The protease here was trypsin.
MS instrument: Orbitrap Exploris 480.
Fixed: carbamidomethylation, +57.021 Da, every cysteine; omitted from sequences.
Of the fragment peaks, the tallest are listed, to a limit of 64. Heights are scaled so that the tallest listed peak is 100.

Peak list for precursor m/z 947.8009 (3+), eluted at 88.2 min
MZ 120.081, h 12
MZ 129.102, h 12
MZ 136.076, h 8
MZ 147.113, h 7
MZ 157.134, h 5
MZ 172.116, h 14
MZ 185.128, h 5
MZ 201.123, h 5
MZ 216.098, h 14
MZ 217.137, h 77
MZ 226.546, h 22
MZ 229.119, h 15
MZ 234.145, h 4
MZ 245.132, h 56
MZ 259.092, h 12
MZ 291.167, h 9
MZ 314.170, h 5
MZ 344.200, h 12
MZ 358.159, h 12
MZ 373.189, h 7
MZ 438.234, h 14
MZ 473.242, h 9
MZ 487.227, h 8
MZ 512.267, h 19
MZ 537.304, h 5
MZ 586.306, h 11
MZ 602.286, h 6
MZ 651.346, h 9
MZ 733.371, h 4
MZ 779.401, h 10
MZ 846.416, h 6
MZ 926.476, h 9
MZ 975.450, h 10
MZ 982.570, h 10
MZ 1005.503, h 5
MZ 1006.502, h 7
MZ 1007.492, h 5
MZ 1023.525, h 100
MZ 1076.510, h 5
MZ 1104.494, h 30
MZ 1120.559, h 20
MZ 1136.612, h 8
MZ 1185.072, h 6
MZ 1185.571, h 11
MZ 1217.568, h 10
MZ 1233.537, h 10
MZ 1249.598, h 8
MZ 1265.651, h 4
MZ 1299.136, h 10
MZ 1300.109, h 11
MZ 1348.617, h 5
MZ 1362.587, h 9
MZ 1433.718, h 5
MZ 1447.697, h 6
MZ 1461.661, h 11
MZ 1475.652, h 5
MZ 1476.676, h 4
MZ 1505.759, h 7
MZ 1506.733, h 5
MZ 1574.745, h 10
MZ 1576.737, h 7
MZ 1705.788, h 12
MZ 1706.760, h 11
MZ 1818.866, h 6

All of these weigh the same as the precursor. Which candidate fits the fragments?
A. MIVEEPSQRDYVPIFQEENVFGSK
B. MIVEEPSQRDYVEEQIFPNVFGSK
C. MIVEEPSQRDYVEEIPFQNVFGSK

C - MIVEEPSQRDYVEEIPFQNVFGSK.

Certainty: very high, 99%
Annotated peaks: y1 (147.113) | y2 (234.145) | y3 (291.167) | y4 (438.234) | y5 (537.304) | y6 (651.346) | y7 (779.401) | y8 (926.476) | y9 (1023.525) | y9++ (512.267) | y10 (1136.612) | y11 (1265.651) | y19++ (1120.559) | y20++ (1185.072) | y21++ (1249.598) | y22++ (1299.136) | b2 (245.132) | b3 (344.200) | b4 (473.242) | b5 (602.286) | b10 (1185.571) | b11 (1348.617) | b12 (1447.697) | b13 (1576.737) | b14 (1705.788) | b15 (1818.866) | y1-H2O (129.102) | y9-H2O (1005.503) | y9-NH3 (1006.502) | a2 (217.137) | int(VE-CO) (201.123) | int(SQ) (216.098) | int(VE) (229.119) | int(EE) (259.092) | int(VEE) (358.159) | int(PFQ) (373.189) | int(SQRD) (487.227) | int(PFQNVF) (733.371) | imm. F (120.081) | imm. Y (136.076)